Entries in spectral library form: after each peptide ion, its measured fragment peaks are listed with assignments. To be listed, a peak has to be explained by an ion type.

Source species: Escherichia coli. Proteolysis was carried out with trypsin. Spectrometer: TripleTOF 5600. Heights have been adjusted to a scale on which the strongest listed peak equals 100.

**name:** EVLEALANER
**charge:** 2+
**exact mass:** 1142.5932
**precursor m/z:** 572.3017
       No.        m/z     Height        ion
===========================================
         1     86.096         20 immonium L/I
         2    175.118         26         y1
         3    201.122         33         a2
         4    215.137         20 int(LE-CO)
         5    243.135         26    int(LE)
         6    489.241         62         y4
         7    524.274         39     b5-H2O
         8    602.332         46         y5
         9    673.357         52         y6
        10    784.402         13     y7-H2O
        11    802.392         72         y7
        12    915.492        100         y8
Estimated confidence: 99%